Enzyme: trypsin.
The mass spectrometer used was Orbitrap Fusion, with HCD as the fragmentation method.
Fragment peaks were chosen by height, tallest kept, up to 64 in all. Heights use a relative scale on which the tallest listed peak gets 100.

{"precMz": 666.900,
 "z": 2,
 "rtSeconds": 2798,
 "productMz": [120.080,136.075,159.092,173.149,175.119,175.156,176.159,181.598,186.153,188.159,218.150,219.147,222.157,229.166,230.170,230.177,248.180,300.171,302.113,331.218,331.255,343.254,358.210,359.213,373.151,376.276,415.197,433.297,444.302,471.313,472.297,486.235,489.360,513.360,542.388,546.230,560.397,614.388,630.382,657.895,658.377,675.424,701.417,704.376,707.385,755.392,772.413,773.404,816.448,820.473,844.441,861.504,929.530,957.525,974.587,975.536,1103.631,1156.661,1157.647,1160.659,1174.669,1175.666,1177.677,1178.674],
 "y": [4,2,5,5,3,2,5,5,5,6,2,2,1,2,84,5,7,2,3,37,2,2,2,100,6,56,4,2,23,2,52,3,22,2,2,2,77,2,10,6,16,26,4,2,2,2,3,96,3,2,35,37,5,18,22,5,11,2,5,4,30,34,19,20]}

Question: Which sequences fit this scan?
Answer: [TMT6plex]-EIWDALK[TMT6plex] [0.99]

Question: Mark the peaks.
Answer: 376.276 [y(1)]; 489.360 [y(2)]; 560.397 [y(3)]; 675.424 [y(4)]; 861.504 [y(5)]; 974.587 [y(6)]; 359.213 [b(1)]; 472.297 [b(2)]; 658.377 [b(3)]; 773.404 [b(4)]; 844.441 [b(5)]; 957.525 [b(6)]; 542.388 [y(3)-H2O]; 755.392 [b(4)-H2O]; 331.218 [a(1)]; 444.302 [a(2)]; 630.382 [a(3)]; 816.448 [a(5)]; 929.530 [a(6)]; 657.895 [prec-H2O²⁺]; 300.171 [internal-IW]; 302.113 [internal-WD]; 373.151 [internal-WDA]; 415.197 [internal-IWD]; 486.235 [internal-IWDA]; 159.092 [imm W]; 230.170 [tag ion]

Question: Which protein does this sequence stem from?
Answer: Ubiquitin domain-containing protein 1 (Ubtd1, Q68FV8), residues 66 to 72 (other genes whose proteins hold it: 1).

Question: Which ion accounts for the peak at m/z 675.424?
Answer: m/z 675.424: y(4), the last 4 residues (DALK), charge 1+.

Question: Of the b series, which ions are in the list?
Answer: b1, b2, b3, b4, b5 and b6.